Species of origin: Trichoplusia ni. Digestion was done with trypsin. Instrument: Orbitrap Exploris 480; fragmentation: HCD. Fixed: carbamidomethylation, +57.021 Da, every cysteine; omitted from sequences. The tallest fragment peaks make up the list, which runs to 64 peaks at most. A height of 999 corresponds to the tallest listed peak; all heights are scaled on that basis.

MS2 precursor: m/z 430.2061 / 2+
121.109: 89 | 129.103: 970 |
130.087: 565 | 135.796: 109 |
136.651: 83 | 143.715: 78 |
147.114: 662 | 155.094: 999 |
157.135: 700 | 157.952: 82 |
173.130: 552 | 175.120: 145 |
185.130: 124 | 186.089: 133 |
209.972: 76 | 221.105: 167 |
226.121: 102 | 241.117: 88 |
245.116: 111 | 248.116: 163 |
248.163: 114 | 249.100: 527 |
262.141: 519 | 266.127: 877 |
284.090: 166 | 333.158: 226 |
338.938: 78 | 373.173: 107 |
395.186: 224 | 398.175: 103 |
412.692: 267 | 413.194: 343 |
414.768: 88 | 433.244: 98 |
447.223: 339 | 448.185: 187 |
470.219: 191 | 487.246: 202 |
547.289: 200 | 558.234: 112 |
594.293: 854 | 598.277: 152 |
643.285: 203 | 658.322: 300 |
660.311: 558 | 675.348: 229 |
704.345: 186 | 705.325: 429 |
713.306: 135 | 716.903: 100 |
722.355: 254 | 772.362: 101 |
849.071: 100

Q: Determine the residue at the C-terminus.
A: Lysine, i.e. K.

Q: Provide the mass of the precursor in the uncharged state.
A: Subtract 1.00728 from the m/z and multiply the result by 2: 858.398 Da.

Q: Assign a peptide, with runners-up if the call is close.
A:
1. HQFGQDK (confidence 0.99)

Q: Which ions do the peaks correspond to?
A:
mz,ion
147.114,y1+
262.141,y2+
447.223,y4+
594.293,y5+
722.355,y6+
266.127,b2+
413.194,b3+
470.219,b4+
598.277,b5+
713.306,b6+
129.103,y1-H2O+
130.087,y1-NH3+
245.116,y2-NH3+
373.173,y3-NH3+
704.345,y6-H2O+
705.325,y6-NH3+
248.116,b2-H2O+
249.100,b2-NH3+
395.186,b3-H2O+
186.089,int GQ
333.158,int QFG
448.185,int FGQD